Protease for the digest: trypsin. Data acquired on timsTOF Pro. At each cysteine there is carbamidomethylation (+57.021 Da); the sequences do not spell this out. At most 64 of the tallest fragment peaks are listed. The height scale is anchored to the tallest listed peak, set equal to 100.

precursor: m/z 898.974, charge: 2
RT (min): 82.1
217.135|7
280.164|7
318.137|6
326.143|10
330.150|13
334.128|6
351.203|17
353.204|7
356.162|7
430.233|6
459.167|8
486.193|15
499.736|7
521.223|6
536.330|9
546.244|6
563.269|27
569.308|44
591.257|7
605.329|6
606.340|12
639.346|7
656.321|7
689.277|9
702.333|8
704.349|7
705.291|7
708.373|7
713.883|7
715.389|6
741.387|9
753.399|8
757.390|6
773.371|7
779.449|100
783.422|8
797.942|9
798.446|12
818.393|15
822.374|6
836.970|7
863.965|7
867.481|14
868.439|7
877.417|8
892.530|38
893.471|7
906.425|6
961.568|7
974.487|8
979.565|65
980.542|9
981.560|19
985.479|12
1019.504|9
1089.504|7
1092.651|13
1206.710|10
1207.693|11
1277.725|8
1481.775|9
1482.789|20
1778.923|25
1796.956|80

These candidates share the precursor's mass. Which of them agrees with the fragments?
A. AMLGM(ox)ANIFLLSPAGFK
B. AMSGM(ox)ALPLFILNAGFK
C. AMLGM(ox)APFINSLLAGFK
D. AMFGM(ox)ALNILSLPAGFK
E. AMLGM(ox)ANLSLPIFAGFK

E (AMLGM(ox)ANLSLPIFAGFK). For the b and y ions, the match counts are 10 for A, 2 for B, 7 for C, 2 for D and 13 for E.

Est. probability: 99%
Assigned peaks: 351.203 y3, 569.308 y5, 779.449 y7, 892.530 y8, 979.565 y9, 1092.651 y10, 1206.710 y11, 1277.725 y12, 1481.775 y14, 741.387 y14(2+), 797.942 y15(2+), 591.257 b6, 818.393 b8, 961.568 y9-18, 563.269 a6, 1796.956 prec, 798.446 y15(2+) iso1